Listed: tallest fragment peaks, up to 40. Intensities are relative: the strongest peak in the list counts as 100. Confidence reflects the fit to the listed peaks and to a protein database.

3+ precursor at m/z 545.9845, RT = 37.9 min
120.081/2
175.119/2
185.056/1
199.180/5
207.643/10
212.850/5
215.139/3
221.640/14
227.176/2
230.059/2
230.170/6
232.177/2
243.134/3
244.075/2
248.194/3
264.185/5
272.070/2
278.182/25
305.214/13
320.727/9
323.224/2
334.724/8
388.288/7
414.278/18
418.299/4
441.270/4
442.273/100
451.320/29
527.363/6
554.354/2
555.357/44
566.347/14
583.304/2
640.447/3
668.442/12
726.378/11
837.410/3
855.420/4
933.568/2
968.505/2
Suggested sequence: (tmtpro)-HLLLEC(cam)DK(tmtpro)
Assignment confidence: 99%
Elemental formula: C60[13C]14H124N14[15N]4O20S
Matched intensity: 81%
Backbone bonds with an ion: 7 of 7
Measured neutral mass: 1634.932 Da
Order not shown by the fragments: none
Identified fragments:
120.081/2 ?
175.119/2 ?
185.056/1 ?
199.180/5 internal LL-28
207.643/10 ?
212.850/5 ?
215.139/3 internal LE-28
221.640/14 b1(2+)
227.176/2 internal LL
230.059/2 ?
230.170/6 ?
232.177/2 ?
243.134/3 internal LE
244.075/2 ?
248.194/3 ?
264.185/5 ?
272.070/2 ?
278.182/25 b2(2+)
305.214/13 cleaved tag
320.727/9 ?
323.224/2 ?
334.724/8 b3(2+)
388.288/7 ?
414.278/18 a1
418.299/4 ?
441.270/4 ?
442.273/100 b1
451.320/29 y1
527.363/6 a2
554.354/2 ?
555.357/44 b2
566.347/14 y2
583.304/2 ?
640.447/3 a3
668.442/12 b3
726.378/11 y3
837.410/3 y4-18
855.420/4 y4
933.568/2 ?
968.505/2 y5

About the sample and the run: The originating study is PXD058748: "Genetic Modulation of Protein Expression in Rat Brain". Source species: Rattus norvegicus. Protein cleavage by trypsin. Acquisition details: instrument Orbitrap Fusion, fragmentation HCD.